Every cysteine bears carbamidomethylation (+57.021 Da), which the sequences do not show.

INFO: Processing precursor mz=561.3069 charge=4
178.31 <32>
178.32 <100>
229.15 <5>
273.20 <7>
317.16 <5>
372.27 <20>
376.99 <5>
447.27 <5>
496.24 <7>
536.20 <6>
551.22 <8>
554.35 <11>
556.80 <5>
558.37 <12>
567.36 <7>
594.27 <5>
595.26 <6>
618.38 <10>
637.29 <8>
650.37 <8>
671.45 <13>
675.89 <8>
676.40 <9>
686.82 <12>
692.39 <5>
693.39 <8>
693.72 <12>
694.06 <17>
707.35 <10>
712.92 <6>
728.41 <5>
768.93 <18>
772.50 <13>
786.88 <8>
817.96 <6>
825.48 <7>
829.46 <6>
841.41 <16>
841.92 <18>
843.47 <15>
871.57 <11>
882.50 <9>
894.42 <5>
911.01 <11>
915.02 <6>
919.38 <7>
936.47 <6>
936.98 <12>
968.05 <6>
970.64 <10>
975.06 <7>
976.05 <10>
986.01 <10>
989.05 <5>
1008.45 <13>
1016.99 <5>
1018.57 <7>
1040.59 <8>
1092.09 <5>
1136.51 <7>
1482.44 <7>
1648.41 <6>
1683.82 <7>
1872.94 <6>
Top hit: RVVSVLTVVHQDWLNGKEY, near certain
PTMs: none
Monoisotopic mass: 2241.1906 Da
Precursor mass error: +3.5 ppm
Cleavages seen: 16 of 18
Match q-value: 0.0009
Source protein: Immunoglobulin heavy constant gamma 2 (IGHG2, P01859)
Protein positions: 180-198
Measured neutral mass: 2241.198 Da
Order not fixed by the main ion series: R1-V2, S4-V5
Assignments: y4 = 496.24, z5 = 594.27, z6 = 707.35, z8 = 1008.45, z9 = 1136.51, z10++ = 637.29, z11++ = 686.82, z13++ = 786.88, z16++ = 936.47, z17++ = 986.01, c2 = 273.20, c3 = 372.27, c5 = 558.37, c6 = 671.45, c7 = 772.50, c8 = 871.57, c9 = 970.64, c10++ = 554.35, c11++ = 618.38, c12++ = 675.89, c13++ = 768.93, c14++ = 825.48, c15++ = 882.50, c16++ = 911.01, c17++ = 975.06, c17+++ = 650.37, c18+++ = 693.39, z16+H = 1872.94, precursor-H2O++++ = 556.80, c12++ M+1 = 676.40, c18+++ M+1 = 693.72, c18+++ M+2 = 694.06, z16++ M+1 = 936.98

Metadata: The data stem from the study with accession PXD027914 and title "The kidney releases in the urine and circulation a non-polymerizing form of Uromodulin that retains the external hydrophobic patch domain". The sample under study is from Homo sapiens. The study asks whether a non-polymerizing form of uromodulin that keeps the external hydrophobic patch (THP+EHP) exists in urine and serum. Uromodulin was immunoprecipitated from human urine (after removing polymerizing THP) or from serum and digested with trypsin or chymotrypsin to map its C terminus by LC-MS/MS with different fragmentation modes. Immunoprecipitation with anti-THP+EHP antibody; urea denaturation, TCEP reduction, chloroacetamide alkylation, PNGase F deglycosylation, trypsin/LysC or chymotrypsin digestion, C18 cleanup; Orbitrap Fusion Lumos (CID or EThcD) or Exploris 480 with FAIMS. Recorded for this sample: method: Orbitrap Fusion Lumos, chymotrypsin digest, EThcD. The digestion used chymotrypsin. Fragmentation was done with EThcD.